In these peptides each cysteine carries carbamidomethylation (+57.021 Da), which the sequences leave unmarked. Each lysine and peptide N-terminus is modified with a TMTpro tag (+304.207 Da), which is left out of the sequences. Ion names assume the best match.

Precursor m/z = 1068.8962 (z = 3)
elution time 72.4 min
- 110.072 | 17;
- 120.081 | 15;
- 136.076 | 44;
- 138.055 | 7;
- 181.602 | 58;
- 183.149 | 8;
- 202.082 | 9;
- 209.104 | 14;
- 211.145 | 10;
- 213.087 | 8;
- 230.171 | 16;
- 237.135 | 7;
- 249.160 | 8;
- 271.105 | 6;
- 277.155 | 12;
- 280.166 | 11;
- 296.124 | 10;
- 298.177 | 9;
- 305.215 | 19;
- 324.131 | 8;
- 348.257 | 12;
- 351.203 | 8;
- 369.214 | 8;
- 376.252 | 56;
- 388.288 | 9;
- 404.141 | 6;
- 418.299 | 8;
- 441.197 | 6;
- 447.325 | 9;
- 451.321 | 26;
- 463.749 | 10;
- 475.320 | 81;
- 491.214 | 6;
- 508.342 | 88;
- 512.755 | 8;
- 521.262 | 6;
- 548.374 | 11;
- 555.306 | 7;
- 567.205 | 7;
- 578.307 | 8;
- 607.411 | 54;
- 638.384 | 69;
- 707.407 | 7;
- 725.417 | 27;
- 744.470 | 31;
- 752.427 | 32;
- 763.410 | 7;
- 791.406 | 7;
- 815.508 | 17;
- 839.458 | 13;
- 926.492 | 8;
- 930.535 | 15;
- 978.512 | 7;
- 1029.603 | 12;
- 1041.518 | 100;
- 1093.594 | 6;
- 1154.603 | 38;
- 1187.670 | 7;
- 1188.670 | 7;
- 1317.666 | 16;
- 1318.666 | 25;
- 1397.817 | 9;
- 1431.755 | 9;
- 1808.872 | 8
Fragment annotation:
451.321: y1 +K
508.342: y2 +G
607.411: y3 +V
744.470: y4 +H
815.508: y5 +A
930.535: y6 +D
1029.603: y7 +V
1187.670: y9 +SA
1397.817: y11 +PL
376.252: b1 +A
475.320: b2 +V
638.384: b3 +Y
725.417: b4 +S
839.458: b5 +N
926.492: b6 +S
1041.518: b7 +D
1154.603: b8 +I
1317.666: b9 +Y
707.407: b4-H2O
348.257: a1
447.325: a2
183.149: internal-PL-CO
202.082: internal-SN
209.104: internal-AH
211.145: internal-PL
213.087: internal-DP
237.135: internal-HV
249.160: internal-IY-CO
277.155: internal-IY
280.166: internal-PLS-H2O
298.177: internal-PLS
324.131: internal-DAH
369.214: internal-PLSA
404.141: internal-SNSD
441.197: internal-DDPL
491.214: internal-LFDD
110.072: imm(H)
120.081: imm(F)
136.076: imm(Y)
305.215: whole tag
1188.670: y9 isotope
Sequence: AVYSNSDIYLFDDPLSAVDAHVGK (99%)
Mods: only the fixed ones
Calculated mass: 3203.6636 Da
Matched intensity: 77%
Backbone bonds with an ion: 18 of 23
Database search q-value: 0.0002
Protein match: Multidrug resistance-associated protein 1 (Abcc1, O35379)
Organism: Mus musculus
Residues whose order the peaks leave open: L10-D13, P14-L15, S16-A17

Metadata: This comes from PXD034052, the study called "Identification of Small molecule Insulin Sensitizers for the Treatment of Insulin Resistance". The origin of the sample is Mus musculus. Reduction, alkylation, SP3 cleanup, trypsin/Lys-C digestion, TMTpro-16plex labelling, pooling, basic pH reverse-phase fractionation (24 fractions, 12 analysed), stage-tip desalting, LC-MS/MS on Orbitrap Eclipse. Sample conditions: multiplex: pooled TMTpro-16plex channels of mixed experimental conditions. Digestion was done with trypsin. Fragmentation: HCD; instrument: Orbitrap Eclipse.